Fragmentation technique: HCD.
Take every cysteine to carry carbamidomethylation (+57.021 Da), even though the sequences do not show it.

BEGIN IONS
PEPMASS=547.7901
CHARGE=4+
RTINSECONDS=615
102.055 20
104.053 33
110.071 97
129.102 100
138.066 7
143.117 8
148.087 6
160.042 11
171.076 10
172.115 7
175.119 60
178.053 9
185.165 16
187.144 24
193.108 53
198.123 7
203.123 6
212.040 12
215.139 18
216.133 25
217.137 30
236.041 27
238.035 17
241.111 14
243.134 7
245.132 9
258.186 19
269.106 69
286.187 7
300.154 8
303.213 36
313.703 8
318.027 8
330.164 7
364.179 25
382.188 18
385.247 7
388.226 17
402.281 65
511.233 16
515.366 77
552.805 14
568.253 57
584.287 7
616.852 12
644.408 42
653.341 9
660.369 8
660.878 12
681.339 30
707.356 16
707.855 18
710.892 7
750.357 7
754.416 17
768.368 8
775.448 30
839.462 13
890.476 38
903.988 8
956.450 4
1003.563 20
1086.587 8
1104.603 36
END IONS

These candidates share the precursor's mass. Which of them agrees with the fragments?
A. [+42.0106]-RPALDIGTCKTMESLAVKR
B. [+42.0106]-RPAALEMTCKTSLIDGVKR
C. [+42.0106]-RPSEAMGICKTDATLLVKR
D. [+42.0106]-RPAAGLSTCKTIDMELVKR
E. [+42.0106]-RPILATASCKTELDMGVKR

D, namely [+42.0106]-RPAAGLSTCKTIDMELVKR. Tally of matched b and y ions: 4 for A, 3 for B, 5 for C, 15 for D and 4 for E.

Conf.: very likely
Fragment matches: 102.055: immonium E, 104.053: immonium M, 175.119: y1, 258.186: y4 2+, 286.187: y2-NH3, 303.213: y2, 313.703: y5-H2O 2+, 330.164: int. TID, 388.226: y6 2+, 402.281: y3, 515.366: y4, 552.805: y9 2+, 616.852: y10 2+, 644.408: y5, 707.356: b13 2+, 707.855: b13 2+ isotope, 775.448: y6, 890.476: y7, 956.450: b9, 1003.563: y8, 1086.587: y9-H2O, 1104.603: y9